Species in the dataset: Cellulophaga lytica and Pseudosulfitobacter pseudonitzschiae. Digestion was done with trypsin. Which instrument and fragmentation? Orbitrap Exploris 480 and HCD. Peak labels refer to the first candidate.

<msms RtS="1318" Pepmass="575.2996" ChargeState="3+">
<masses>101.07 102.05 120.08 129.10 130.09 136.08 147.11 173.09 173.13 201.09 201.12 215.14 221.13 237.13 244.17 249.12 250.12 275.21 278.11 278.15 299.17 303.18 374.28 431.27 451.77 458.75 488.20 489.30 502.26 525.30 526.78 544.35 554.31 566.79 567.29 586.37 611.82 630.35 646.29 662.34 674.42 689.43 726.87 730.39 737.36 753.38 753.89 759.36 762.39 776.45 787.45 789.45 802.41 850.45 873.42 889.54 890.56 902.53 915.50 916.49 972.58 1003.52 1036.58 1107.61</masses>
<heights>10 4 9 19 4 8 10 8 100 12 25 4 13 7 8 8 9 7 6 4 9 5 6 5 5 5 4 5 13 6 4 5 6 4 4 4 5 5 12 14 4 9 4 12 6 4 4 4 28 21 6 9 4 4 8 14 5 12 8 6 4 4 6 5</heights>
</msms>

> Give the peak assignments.
y1+	147.11
y2+	275.21
y3+	374.28
y4+	489.30
y6+	689.43
y7+	776.45
y8+	889.54
y9+	1036.58
y10+	1107.61
y10++	554.31
y11++	611.82
y12++	662.34
y13++	726.87
y14++	762.39
b2+	201.12
y1-H2O+	129.10
y1-NH3+	130.09
y12-CH4SO++	630.35
y14-CH4SO++	730.39
y14-H2O++	753.38
a2+	173.13
a3+	244.17
int. AE-CO	173.09
int. AE	201.09
immonium E	102.05
y14-H2O++ iso1	753.89

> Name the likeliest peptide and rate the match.
TVAETDAM(ox)LSSLDVKK, almost certain

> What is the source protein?
Endothelin-converting enzyme 1 (Celly_1578, F0RA58, Cellulophaga lytica), residues 267 to 282.

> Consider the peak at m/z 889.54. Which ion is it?
You are looking at y8+ at m/z 889.54, which corresponds to the last 8 residues (LSSLDVKK), charge 1+.

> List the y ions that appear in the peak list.
y1, y2, y3, y4, y6, y7, y8, y9, y10, y11, y12, y13 and y14.

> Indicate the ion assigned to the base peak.
m/z 173.13 = a2+; the first 2 residues (TV), charge 1+, minus CO.